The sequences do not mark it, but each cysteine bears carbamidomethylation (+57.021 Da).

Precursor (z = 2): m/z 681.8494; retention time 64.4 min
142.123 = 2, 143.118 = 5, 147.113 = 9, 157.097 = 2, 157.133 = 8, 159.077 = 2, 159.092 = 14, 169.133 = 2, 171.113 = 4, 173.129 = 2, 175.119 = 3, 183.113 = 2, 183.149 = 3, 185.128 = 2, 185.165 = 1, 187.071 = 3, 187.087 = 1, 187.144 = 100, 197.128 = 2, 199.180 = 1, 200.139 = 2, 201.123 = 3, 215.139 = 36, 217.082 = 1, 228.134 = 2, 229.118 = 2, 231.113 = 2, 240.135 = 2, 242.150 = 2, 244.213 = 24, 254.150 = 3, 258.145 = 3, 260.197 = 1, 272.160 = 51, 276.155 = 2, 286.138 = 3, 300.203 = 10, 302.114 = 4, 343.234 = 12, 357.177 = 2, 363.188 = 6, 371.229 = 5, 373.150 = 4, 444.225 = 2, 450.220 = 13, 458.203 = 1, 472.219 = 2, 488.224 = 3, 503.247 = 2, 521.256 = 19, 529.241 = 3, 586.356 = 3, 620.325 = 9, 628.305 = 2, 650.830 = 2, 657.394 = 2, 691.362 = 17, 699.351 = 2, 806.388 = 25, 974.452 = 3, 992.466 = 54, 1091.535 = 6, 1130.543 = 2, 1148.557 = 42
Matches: {"TLGVWDAVASSEK": "near certain"}
Elemental formula: C60H95N15O21; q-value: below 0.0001; Protein: Phosphoribulokinase /uridine kinase family protein (EHI_087540, C4LXT6); Protein positions: 449-461; Organism: Entamoeba histolytica; Precursor neutral mass: 1361.684 Da
Assignments:
142.123 = 2 (n/a), 143.118 = 5 (internal LG-CO), 147.113 = 9 (y1), 157.097 = 2 (internal GV), 157.133 = 8 (n/a), 159.077 = 2 (internal AS), 159.092 = 14 (immonium W), 169.133 = 2 (n/a), 171.113 = 4 (internal LG), 173.129 = 2 (n/a), 175.119 = 3 (n/a), 183.113 = 2 (n/a), 183.149 = 3 (n/a), 185.128 = 2 (n/a), 185.165 = 1 (n/a), 187.071 = 3 (internal DA), 187.087 = 1 (n/a), 187.144 = 100 (a2), 197.128 = 2 (b2-H2O), 199.180 = 1 (n/a), 200.139 = 2 (n/a), 201.123 = 3 (n/a), 215.139 = 36 (b2), 217.082 = 1 (internal SE), 228.134 = 2 (n/a), 229.118 = 2 (n/a), 231.113 = 2 (n/a), 240.135 = 2 (n/a), 242.150 = 2 (internal AVA), 244.213 = 24 (n/a), 254.150 = 3 (b3-H2O), 258.145 = 3 (y2-H2O), 260.197 = 1 (n/a), 272.160 = 51 (b3), 276.155 = 2 (y2), 286.138 = 3 (internal DAV), 300.203 = 10 (n/a), 302.114 = 4 (internal WD), 343.234 = 12 (a4), 357.177 = 2 (internal DAVA), 363.188 = 6 (y3), 371.229 = 5 (b4), 373.150 = 4 (internal WDA), 444.225 = 2 (n/a), 450.220 = 13 (y4), 458.203 = 1 (internal GVWD), 472.219 = 2 (internal VWDA), 488.224 = 3 (y9-NH3^2), 503.247 = 2 (y5-H2O), 521.256 = 19 (y5), 529.241 = 3 (n/a), 586.356 = 3 (n/a), 620.325 = 9 (y6), 628.305 = 2 (n/a), 650.830 = 2 (n/a), 657.394 = 2 (n/a), 691.362 = 17 (y7), 699.351 = 2 (n/a), 806.388 = 25 (y8), 974.452 = 3 (y9-H2O), 992.466 = 54 (y9), 1091.535 = 6 (y10), 1130.543 = 2 (y11-H2O), 1148.557 = 42 (y11)

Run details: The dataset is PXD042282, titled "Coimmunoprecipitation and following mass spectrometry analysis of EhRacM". Sampled organism(s): Entamoeba histolytica HM-1:IMSS. Sample details: strain: HM-1:IMSS; material: trophozoites; genotype: empty vector (pEhEx-HA mock); treatment: DSP crosslinking; medium: BIS medium; extract: anti-HA co-immunoprecipitation eluate. Protease: trypsin. Spectrometer: Orbitrap Fusion Lumos.